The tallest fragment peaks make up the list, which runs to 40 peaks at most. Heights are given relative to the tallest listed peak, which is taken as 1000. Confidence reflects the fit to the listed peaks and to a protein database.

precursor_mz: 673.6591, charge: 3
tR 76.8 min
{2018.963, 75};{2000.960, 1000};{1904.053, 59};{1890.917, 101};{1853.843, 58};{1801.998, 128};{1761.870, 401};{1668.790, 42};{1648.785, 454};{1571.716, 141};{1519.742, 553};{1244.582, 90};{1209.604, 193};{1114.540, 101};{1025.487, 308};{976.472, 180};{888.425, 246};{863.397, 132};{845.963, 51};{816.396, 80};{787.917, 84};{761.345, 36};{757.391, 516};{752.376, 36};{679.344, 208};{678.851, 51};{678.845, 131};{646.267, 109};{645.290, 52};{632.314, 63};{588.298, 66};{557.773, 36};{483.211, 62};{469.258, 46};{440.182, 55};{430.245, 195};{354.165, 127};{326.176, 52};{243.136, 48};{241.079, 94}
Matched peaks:
y3 +PWK 430.245
y6 +PTE 757.391
y7 +M 888.425
y8 +H 1025.487
y10 +AL 1209.604
y11^2 +F 678.845
y12 +Y 1519.742
y13 +E 1648.785
y14 +L 1761.870
y15 +E 1890.917
b2-NH3 241.079
b3-NH3 354.165
b4-NH3 483.211
b5-H2O 645.290
b5-NH3 646.267
b7-H2O 863.397
b8-H2O 976.472
b10-H2O 1244.582
b13-H2O 1571.716
b14-H2O 1668.790
precursor 2018.963
int. EL 243.136
int. EYF 440.182
int. FALH 469.258
y11^2+i 679.344
Matches:
1) QELEYFALHMPTEPWK (prob. 0.99)
Calculated monoisotopic mass: 2017.9608 Da; Mass error: -2.6 ppm; Intensity explained: 71%; Backbone bonds with an ion: 10 of 15; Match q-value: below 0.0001; Precursor neutral mass: 2017.955 Da; Residues whose order the peaks leave open: A7-L8, P11-E13, P14-K16

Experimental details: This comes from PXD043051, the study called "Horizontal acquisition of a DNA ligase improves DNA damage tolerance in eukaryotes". Sample from Adineta vaga. Sample conditions: material: whole animal soluble protein extract. Protease used: trypsin. Spectra were acquired on timsTOF Pro.